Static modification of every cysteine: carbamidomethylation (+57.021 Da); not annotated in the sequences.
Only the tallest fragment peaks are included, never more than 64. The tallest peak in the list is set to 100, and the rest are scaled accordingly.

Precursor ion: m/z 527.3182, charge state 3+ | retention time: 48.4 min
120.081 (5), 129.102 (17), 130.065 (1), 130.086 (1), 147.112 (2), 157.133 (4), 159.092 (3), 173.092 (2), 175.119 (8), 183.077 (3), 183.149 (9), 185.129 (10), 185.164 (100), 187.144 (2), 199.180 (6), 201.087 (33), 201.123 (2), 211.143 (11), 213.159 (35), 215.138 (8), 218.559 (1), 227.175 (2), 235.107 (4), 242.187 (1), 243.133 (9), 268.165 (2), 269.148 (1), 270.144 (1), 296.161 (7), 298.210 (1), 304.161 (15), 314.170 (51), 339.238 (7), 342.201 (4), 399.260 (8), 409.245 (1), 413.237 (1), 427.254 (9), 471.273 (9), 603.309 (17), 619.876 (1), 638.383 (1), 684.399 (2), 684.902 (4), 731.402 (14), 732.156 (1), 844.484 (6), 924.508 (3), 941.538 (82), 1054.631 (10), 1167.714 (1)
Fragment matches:
175.119  y1
304.161  y2
603.309  y5
731.402  y6
844.484  y7
941.538  y8
471.273  y8++
1054.631  y9
1167.714  y10
619.876  y11++
684.399  y12++
213.159  b2
342.201  b3
413.237  b4
924.508  y8-NH3
185.164  a2
157.133  internal AL-CO
173.092  internal EA-CO
183.077  internal EA-H2O
183.149  internal LP-CO
185.129  internal AL
199.180  internal LL-CO
201.087  internal EA
211.143  internal LP
215.138  internal LE-CO
227.175  internal LL
242.187  internal LK
243.133  internal LE
296.161  internal LEA-H2O
298.210  internal ALL
314.170  internal LEA
339.238  internal PLK
427.254  internal LEAL
638.383  internal PLKGLE
Hits: {"VLEALLPLKGLEER": "99%"}
Modifications: none
Calculated monoisotopic mass: 1578.9345 Da
Protein: Fatty acid synthase (FASN, P49327)
Location: 2383-2396
Protein's organism: Homo sapiens
Residues whose order the peaks leave open: V1-L2, G10-E12

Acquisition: Material from Homo sapiens was analysed. Conditions of this sample: strain: M9-ENL1; material: cell lysate; extract: neutravidin pull-down with biotinylated micheliolide probe. Digestion was done with trypsin. For these measurements the instrument was Q Exactive Plus and fragmentation was done by HCD.